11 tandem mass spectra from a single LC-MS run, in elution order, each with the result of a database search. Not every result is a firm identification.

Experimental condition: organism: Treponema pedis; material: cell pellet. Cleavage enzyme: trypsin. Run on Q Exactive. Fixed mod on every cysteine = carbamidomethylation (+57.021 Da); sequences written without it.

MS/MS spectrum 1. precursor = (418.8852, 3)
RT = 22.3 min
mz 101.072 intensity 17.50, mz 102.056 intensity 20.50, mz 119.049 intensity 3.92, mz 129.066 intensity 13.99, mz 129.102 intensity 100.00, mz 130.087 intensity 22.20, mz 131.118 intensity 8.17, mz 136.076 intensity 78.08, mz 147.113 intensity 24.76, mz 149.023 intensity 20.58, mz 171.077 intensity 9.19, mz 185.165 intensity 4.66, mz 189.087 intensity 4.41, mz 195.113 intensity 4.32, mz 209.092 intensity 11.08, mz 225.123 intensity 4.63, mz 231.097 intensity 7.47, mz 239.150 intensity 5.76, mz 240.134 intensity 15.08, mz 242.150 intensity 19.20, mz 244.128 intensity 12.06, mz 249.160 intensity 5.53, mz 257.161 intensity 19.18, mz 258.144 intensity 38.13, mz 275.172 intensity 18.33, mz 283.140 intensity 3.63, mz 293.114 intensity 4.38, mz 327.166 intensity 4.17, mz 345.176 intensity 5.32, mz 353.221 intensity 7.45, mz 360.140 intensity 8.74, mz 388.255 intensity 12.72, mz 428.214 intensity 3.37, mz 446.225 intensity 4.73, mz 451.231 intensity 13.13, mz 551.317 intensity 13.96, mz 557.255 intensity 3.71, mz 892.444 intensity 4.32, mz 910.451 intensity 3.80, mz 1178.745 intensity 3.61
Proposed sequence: unassigned
Seems to contain ions of: TDKTEEYLQK (3+, m/z 418.88): 147.113 -> y1 | 275.172 -> y2 | 345.176 -> b3 | 388.255 -> y3 | 446.225 -> b4 | 551.317 -> y4 | 910.451 -> y7

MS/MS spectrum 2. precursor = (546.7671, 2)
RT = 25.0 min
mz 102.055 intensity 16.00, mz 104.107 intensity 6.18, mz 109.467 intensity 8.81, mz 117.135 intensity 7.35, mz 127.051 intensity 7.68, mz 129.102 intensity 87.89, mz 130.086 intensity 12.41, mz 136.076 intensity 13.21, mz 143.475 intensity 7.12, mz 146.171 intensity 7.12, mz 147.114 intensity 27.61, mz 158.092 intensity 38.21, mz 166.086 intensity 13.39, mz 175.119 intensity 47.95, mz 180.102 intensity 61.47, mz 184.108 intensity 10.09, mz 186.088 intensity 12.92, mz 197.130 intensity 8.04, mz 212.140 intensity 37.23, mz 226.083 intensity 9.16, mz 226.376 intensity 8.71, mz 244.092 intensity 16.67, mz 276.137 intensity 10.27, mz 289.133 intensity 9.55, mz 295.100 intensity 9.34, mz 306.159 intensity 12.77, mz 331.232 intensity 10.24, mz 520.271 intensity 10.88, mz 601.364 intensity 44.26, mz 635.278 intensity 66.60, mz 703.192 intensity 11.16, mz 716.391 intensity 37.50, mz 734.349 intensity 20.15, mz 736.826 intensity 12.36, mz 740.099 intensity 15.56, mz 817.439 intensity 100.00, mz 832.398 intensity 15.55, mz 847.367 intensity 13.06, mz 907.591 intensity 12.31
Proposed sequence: no confident match

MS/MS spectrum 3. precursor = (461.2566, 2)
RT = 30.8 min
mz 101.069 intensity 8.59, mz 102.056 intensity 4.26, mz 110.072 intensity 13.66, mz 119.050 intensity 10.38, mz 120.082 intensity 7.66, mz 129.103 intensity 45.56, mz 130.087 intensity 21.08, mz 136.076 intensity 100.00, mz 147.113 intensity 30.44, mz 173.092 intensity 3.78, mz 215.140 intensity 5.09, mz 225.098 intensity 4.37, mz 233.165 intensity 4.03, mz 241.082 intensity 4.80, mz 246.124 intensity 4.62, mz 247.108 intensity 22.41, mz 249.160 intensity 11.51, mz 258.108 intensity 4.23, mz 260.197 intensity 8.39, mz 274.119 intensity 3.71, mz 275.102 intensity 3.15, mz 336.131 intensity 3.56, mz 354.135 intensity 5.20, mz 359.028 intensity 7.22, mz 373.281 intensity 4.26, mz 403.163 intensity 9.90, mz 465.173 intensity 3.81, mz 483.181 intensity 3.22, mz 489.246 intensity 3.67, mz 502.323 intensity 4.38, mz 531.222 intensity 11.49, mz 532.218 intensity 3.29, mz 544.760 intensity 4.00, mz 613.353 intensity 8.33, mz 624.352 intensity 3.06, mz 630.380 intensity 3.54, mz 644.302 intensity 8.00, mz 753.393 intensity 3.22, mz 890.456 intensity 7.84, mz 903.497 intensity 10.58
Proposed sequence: QYQELLK [good]
Peak labels: 101.069 -> a1 | 102.056 -> imm E | 129.103 -> y1-H2O | 130.087 -> y1-NH3 | 136.076 -> imm Y | 147.113 -> y1 | 258.108 -> int. QE | 260.197 -> y2 | 274.119 -> b2-H2O | 275.102 -> b2-NH3 | 373.281 -> y3 | 403.163 -> b3-NH3 | 502.323 -> y4 | 531.222 -> b4-H2O | 613.353 -> y5-NH3 | 630.380 -> y5 | 644.302 -> b5-H2O

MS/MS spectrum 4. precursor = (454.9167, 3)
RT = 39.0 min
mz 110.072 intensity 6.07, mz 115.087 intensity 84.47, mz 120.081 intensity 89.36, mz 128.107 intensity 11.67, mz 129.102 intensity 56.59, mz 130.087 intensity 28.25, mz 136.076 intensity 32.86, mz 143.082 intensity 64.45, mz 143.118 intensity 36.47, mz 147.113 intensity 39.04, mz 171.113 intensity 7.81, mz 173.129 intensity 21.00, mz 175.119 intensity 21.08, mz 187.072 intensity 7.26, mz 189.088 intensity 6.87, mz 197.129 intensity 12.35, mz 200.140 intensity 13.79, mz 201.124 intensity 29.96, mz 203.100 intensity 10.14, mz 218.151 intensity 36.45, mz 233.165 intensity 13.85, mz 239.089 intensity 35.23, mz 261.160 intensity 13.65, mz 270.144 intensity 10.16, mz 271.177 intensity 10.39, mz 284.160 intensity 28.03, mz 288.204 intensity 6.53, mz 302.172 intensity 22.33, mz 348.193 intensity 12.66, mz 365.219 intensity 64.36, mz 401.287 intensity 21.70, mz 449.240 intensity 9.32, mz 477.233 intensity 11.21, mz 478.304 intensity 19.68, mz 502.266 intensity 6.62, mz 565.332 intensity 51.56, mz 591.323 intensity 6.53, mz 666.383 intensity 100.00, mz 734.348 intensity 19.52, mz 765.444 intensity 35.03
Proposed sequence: GIRYEDEVIIR [fair]
Peak labels: 136.076 -> imm Y | 143.118 -> a2 | 171.113 -> b2 | 175.119 -> y1 | 271.177 -> y2-NH3 | 288.204 -> y2 | 401.287 -> y3 | 449.240 -> parent-NH3+++ | 734.348 -> b6
Looks chimeric with: AAVTSLFAK (2+, m/z 454.27): 143.082 -> b2 | 147.113 -> y1 | 218.151 -> y2 | 365.219 -> y3 | 478.304 -> y4 | 565.332 -> y5 | 666.383 -> y6

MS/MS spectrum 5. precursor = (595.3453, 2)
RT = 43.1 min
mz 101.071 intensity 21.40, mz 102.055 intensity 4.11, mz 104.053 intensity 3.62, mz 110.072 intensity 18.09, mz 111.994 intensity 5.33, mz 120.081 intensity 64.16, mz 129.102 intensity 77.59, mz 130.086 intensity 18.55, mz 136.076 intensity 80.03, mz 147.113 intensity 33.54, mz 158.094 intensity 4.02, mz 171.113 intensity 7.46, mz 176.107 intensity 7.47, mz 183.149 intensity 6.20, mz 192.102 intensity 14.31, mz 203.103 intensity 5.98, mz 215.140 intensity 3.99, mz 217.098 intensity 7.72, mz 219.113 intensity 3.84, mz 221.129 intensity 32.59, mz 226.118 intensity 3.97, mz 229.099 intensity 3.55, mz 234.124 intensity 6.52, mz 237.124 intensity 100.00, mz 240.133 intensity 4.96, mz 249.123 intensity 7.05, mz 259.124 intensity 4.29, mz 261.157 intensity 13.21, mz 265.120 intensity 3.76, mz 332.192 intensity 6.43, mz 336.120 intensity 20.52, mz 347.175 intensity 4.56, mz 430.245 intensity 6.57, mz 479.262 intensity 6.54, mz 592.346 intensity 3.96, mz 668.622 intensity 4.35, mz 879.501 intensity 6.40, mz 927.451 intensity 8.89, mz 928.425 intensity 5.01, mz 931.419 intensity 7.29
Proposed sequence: not identified

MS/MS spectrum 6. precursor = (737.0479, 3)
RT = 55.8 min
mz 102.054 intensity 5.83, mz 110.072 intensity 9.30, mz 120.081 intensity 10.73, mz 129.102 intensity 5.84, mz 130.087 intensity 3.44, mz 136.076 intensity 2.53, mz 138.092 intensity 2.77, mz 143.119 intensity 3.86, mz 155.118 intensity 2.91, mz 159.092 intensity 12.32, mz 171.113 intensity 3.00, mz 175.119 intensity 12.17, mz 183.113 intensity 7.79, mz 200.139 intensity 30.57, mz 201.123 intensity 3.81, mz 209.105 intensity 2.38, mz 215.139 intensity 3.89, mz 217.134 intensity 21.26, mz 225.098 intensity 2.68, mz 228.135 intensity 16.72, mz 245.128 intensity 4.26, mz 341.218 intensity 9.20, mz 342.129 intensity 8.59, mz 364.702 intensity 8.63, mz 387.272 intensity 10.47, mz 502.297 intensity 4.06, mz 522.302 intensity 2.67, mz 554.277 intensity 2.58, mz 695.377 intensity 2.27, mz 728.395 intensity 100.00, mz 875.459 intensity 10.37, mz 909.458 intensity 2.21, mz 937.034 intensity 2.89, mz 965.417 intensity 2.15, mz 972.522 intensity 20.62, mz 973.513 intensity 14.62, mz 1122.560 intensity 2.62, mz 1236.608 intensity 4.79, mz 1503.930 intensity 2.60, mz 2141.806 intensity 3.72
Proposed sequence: unknown
Seems to contain ions of: NLILSHACGVGNPFPEDIVR (3+, m/z 736.71): 175.119 -> y1 | 228.135 -> b2 | 341.218 -> b3 | 387.272 -> y3 | 502.297 -> y4 | 728.395 -> y6 | 875.459 -> y7 | 909.458 -> b8 | 1236.608 -> b12

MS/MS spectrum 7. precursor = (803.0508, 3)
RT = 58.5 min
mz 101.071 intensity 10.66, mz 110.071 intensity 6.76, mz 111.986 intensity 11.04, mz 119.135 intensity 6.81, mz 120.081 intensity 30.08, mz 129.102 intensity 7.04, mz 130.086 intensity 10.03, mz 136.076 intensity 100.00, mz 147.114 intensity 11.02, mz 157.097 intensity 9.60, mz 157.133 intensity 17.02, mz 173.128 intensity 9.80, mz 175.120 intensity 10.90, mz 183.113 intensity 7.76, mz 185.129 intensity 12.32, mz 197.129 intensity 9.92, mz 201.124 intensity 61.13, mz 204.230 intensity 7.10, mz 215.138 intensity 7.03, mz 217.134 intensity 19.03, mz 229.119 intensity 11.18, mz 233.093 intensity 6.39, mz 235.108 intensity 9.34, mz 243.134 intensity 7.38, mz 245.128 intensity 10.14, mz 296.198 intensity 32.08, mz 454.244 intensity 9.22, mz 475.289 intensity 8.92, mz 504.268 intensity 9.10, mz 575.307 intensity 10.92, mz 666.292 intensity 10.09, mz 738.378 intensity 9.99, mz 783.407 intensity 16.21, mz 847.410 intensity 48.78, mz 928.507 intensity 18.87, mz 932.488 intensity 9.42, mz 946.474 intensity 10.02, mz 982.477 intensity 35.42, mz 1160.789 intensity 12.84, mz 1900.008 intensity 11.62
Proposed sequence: ALM[+15.9949]RPFDVYNSDPFYADLEK [good]
Peak labels: 120.081 -> imm F | 129.102 -> y1-H2O | 130.086 -> y1-NH3 | 136.076 -> imm Y | 147.114 -> y1 | 157.133 -> a2 | 185.129 -> b2 | 201.124 -> int. DL-CO | 215.138 -> int. LE-CO | 217.134 -> int. PF-CO | 229.119 -> int. DL | 235.108 -> int. YA | 243.134 -> int. LE | 245.128 -> int. PF | 504.268 -> y4 | 575.307 -> y5 | 738.378 -> y6 | 847.410 -> b7 | 946.474 -> b8 | 982.477 -> y8

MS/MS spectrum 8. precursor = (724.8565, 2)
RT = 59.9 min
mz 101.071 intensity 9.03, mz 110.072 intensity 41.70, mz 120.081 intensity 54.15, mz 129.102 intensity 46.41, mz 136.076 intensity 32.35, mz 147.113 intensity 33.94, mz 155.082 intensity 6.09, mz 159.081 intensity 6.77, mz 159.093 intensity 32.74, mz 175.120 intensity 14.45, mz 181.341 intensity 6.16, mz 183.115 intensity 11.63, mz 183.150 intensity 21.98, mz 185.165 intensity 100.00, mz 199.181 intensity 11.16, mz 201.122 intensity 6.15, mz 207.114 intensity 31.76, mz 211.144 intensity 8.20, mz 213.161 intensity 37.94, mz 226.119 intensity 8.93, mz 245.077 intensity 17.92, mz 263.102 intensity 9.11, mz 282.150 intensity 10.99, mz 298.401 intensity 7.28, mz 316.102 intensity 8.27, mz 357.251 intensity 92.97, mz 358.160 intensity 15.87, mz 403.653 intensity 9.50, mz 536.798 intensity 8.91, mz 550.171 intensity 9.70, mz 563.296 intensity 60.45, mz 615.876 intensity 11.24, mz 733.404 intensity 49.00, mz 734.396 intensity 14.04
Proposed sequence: not identified

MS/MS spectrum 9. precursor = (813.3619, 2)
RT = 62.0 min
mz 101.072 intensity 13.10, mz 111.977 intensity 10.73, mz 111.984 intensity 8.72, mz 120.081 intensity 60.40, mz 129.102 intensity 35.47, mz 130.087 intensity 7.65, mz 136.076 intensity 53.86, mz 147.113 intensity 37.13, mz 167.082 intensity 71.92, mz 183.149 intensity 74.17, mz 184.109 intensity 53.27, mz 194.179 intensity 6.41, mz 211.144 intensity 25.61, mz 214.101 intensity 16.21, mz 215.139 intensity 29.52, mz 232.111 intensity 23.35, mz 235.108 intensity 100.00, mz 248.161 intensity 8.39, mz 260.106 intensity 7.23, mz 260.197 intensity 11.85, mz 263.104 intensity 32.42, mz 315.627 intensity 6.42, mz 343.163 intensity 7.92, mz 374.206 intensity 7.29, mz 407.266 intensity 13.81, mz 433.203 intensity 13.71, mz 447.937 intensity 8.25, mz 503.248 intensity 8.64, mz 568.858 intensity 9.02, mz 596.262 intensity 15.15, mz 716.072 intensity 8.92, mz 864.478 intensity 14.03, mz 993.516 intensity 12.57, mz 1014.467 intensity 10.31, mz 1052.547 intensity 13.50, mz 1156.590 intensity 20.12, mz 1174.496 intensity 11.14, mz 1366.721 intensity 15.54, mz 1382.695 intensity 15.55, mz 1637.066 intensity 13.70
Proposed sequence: DFADYGFTIYGNDK [fair]
Peak labels: 120.081 -> imm F | 129.102 -> y1-H2O | 130.087 -> y1-NH3 | 136.076 -> imm Y | 147.113 -> y1 | 235.108 -> a2 | 263.104 -> b2 | 433.203 -> y4 | 596.262 -> y5
Looks chimeric with: QMPLYEESGLAFLK (2+, m/z 813.42): 260.106 -> b2 | 260.197 -> y2 | 407.266 -> y3 | 864.478 -> y8 | 1156.590 -> y10 | 1366.721 -> y12

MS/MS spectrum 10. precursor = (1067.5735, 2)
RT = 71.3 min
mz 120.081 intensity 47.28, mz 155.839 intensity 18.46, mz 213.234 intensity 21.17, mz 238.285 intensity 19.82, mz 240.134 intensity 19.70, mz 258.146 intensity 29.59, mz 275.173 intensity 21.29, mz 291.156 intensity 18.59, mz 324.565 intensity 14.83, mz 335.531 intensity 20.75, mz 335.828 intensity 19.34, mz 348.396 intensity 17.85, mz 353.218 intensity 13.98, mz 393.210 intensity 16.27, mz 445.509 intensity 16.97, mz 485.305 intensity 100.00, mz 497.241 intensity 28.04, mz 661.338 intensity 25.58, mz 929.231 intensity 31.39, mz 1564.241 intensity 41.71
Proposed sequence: LGSFLSGQQIFVWDAPLQK [tentative]
Peak labels: 120.081 -> imm F | 240.134 -> b3-H2O | 258.146 -> b3 | 275.173 -> y2 | 485.305 -> y4

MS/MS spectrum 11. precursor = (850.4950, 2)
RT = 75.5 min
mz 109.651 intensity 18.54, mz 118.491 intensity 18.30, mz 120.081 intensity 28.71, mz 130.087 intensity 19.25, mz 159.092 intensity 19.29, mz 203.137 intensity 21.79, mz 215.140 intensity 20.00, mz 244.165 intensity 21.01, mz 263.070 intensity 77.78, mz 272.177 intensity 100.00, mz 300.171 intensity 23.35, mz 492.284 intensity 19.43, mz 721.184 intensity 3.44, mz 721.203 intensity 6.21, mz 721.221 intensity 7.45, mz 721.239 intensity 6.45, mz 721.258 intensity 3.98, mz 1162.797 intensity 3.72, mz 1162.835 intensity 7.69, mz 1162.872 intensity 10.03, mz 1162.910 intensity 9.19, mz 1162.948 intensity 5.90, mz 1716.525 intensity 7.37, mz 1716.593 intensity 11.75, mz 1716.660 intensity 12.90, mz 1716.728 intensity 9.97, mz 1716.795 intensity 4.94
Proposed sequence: WILGVINGELITFPK [tentative]
Peak labels: 120.081 -> imm F | 130.087 -> y1-NH3 | 159.092 -> imm W | 215.140 -> int. IT | 244.165 -> y2 | 272.177 -> a2 | 300.171 -> b2 | 492.284 -> y4